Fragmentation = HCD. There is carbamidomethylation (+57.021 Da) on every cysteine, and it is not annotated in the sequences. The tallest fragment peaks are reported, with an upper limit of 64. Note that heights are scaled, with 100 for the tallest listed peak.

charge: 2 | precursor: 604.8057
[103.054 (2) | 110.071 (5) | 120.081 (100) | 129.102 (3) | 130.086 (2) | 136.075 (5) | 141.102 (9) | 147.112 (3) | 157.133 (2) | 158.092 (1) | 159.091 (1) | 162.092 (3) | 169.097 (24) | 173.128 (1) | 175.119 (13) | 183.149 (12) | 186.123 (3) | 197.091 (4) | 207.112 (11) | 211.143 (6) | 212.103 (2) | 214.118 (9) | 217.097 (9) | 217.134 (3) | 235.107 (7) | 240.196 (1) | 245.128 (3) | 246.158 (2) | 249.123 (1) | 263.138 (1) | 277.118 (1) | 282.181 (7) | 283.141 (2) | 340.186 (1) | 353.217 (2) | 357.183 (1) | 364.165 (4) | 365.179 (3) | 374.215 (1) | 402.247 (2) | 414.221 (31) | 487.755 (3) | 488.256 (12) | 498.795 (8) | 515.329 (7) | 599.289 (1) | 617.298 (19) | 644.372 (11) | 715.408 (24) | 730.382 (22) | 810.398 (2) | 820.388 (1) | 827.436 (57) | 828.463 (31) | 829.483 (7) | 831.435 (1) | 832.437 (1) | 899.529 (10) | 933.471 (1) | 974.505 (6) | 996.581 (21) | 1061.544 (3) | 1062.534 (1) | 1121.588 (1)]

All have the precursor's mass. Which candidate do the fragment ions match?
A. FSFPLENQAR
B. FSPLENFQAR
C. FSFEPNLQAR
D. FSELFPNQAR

Candidate A: FSFPLENQAR.

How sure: firm, 99%
Peak identities:
y1: 175.119
y2: 246.158
y3: 374.215
y4: 488.256
y5: 617.298
y6: 730.382
y7: 827.436
y7++: 414.221
y8: 974.505
y8++: 487.755
y9: 1061.544
b2: 235.107
y1-NH3: 158.092
y3-NH3: 357.183
y5-H2O: 599.289
b2-H2O: 217.097
b3-H2O: 364.165
a2: 207.112
int PL-CO: 183.149
int PL: 211.143
int FP-CO: 217.134
int FP: 245.128
int PLE: 340.186
Imm-F: 120.081